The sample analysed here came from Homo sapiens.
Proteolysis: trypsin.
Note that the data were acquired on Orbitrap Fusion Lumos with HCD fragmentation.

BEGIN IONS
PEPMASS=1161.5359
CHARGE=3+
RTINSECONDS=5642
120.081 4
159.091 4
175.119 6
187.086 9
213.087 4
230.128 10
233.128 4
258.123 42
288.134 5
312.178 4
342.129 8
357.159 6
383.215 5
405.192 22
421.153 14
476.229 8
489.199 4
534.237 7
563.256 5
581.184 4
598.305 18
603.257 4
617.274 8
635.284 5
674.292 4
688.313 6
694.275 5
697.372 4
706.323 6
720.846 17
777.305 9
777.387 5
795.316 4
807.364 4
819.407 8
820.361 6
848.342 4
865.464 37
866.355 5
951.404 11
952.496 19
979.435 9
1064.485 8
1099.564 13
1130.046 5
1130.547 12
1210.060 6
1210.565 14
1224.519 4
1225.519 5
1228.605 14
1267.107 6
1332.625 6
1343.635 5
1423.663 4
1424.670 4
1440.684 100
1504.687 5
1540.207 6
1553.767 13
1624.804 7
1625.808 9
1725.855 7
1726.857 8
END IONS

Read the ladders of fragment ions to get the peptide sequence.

The precursor sits at m/z 1161.5359 with charge 3+, so the neutral mass is 3481.586 Da.

For the y series, read from the C-terminus and start from water plus a proton (19.018):
y1 175.119: +156.101 = R
y2 312.178: +137.059 = H
y3 383.215: +71.037 = A
y5 598.305: +215.090 = perhaps N + T, or Q + S (order unknown)
y6 697.372: +99.067 = V
y8 865.464: +168.092 = perhaps A + P (order unknown)
y9 952.496: +87.032 = S
y10 1099.564: +147.068 = F
y11 1228.605: +129.041 = E
y12 1343.635: +115.030 = D
y13 1440.684: +97.049 = P
y14 1553.767: +113.083 = L/I
y15 1624.804: +71.037 = A
y16 1725.855: +101.051 = T
Step from the final y ion to the whole peptide (MH+): 1756.74 = an open gap

b series, read from the N-terminus, starting from a proton (1.007):
b2 258.123: +257.116 = perhaps A + W, or E + Q (order unknown)
b3 405.192: +147.069 = F
b4 476.229: +71.037 = A
b5 563.256: +87.027 = S
b7 820.361: +257.105 = perhaps A + W, or E + Q (order unknown)
b8 951.404: +131.043 = M
b9 1064.485: +113.081 = L/I
b10 1224.519: +160.034 = C(+57.02)

Joining the ladders at b 1224.519 and y 1725.855: 533.23 = an open gap

So far the sequence reads {257.116}FAS{257.105}MLC[+57.0215]{533.23}TALPDEFS{168.092}V{215.090}AHR, with masses in place of the unread parts. Any L could be I.

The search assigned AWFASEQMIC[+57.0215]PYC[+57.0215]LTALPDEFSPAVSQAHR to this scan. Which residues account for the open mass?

AW accounts for the 257.116 gap (calc. 257.116).
EQ accounts for the 257.105 gap (calc. 257.101).
PYC[+57.0215]L accounts for the 533.23 gap (calc. 533.231).
PA accounts for the 168.092 gap (calc. 168.090).
SQ accounts for the 215.090 gap (calc. 215.091).
The peptide's calculated mass is 3481.589 Da.

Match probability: 0.99
Marked peaks: 1440.68 = y13; 258.12 = b2; 865.46 = y8; 405.19 = b3; 952.50 = y9; 598.31 = y5; 720.85 = y13(2+); 1210.57 = y21(2+) iso1; 1228.61 = y11; 421.15 = C[+57.0215]PY internal; 1553.77 = y14; 1099.56 = y10; 1130.55 = y20(2+) iso1; 951.40 = b8; 230.13 = a2; 1625.81 = y15 iso1; 1726.86 = y16 iso1; 1064.49 = b9; 342.13 = PDE internal; 476.23 = b4; 1624.80 = y15; 1725.86 = y16; 534.24 = IC[+57.0215]PY internal; 820.36 = b7; 1210.06 = y21(2+); 706.32 = PYC[+57.0215]LTA internal; 175.12 = y1; 1130.05 = y20(2+); 777.39 = y14(2+); 383.22 = y3; 1225.52 = b10 iso1; 563.26 = b5; 1343.64 = y12; 635.28 = PYC[+57.0215]LT internal; 213.09 = PD internal; 120.08 = F immonium; 674.29 = b6-H2O; 697.37 = y6; 1224.52 = b10; 581.18 = C[+57.0215]PYC[+57.0215] internal; 489.20 = PDEF internal; 159.09 = W immonium; 1424.67 = y13-NH3 iso1; 1423.66 = y13-NH3; 312.18 = y2